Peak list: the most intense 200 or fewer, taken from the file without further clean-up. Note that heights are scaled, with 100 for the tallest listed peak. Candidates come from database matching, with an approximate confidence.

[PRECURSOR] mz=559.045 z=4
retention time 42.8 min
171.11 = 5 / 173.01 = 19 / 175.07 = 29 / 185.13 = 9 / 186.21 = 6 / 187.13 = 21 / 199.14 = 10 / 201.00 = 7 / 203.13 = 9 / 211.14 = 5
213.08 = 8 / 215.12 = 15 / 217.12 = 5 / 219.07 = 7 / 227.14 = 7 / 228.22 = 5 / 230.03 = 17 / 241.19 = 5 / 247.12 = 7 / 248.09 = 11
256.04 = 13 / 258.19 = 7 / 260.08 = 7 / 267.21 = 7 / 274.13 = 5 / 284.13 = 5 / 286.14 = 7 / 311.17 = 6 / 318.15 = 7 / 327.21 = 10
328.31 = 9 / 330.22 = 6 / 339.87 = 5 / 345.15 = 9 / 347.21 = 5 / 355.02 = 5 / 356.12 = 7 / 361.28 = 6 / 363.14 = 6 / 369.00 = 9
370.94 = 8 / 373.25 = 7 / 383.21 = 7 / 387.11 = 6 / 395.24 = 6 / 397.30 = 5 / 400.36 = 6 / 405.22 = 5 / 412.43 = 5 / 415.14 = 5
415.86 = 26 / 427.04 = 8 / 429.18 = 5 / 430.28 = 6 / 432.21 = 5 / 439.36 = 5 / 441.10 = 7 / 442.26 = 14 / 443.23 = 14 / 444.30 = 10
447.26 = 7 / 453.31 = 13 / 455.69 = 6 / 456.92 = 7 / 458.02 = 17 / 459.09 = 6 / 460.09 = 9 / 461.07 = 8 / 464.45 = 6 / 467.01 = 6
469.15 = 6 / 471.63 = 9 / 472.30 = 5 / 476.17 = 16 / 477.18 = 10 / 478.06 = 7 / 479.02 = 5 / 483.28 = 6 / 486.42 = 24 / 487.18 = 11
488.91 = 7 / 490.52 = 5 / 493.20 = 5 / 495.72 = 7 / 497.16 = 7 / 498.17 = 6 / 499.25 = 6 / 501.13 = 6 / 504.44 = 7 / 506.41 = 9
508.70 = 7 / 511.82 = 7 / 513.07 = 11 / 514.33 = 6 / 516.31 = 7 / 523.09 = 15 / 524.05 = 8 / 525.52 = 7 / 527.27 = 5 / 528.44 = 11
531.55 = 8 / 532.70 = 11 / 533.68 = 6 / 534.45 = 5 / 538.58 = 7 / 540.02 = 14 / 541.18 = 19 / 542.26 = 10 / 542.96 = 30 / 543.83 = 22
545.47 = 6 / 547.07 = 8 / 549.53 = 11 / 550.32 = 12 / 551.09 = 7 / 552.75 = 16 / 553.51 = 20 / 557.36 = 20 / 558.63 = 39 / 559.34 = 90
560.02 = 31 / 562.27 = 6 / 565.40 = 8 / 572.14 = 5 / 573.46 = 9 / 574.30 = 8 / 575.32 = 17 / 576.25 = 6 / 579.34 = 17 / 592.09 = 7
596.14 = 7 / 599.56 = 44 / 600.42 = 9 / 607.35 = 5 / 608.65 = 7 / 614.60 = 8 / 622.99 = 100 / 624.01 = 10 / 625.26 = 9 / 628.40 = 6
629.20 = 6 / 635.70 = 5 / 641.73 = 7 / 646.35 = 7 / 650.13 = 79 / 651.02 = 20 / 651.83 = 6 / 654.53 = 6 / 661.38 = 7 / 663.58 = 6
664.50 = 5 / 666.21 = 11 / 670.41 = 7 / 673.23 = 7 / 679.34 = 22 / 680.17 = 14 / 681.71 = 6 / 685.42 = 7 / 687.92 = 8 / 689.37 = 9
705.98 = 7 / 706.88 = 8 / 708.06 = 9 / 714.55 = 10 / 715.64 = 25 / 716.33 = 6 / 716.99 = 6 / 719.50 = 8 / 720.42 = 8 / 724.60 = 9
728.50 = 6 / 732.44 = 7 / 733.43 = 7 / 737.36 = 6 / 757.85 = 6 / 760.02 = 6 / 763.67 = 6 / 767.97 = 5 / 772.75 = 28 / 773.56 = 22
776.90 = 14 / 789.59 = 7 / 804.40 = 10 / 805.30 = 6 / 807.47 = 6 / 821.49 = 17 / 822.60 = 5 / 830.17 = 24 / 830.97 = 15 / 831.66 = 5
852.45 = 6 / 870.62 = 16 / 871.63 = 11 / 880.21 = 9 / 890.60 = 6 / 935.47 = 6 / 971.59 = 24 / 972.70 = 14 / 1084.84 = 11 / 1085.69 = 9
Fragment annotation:
mz,ion
622.99,b12-H2O^2+
650.13,y12^2+
599.56,y11^2+
542.96,y10^2+
175.07,a2
715.64,y13^2+
830.17,y15^2+ or b16-H2O^2+
971.59,y9
575.32,b6 or b11^2+
870.62,y8
476.17,b5
972.70,y9 13C
871.63,y8 13C
248.09,y2
804.40,b8
203.13,b2
689.37,b7
685.42,y6
318.15,b3
805.30,b8 13C
405.22,b4
347.21,y3
Likeliest peptide: AMDSAVNDMTLITGQKPIVTK
Probability correct: 0.99
Mods: none
Formula: C95H165N25O32S2
Calculated monoisotopic mass: 2232.1494 Da
Intensity explained: 23%
Bonds covered: 14 of 20
Protein match: Large ribosomal subunit protein uL5 (rplE, B8I7Z1)
Position in protein: 49-69
Taxon: Ruminiclostridium cellulolyticum
Order taken from the database: A1-M2, V6-N7, G14-Q15, K16-I18, T20-K21

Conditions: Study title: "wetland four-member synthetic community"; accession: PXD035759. A four-species synthetic wetland community (cellulolytic fermenter, sulfate reducer, hydrogenotrophic and acetoclastic methanogens) was grown on cellulose for 7 days, with or without daily sulfate addition, to study cross-feeding and the response to sulfate intrusion. Experimental condition: organism: Ruminiclostridium cellulolyticum + Desulfovibrio vulgaris + Methanospirillum hungatei + Methanosaeta concilii; strain: H10 + Hildenborough + JF-1 + GP6; material: cells (quad-culture cell pellet); medium: modified VM medium with 10 g/L cellulose. Protease for the digest: trypsin. The measurements used LTQ Orbitrap Elite as the mass spectrometer and HCD for fragmentation. MS2 resolution: low (0.5 m/z tolerance).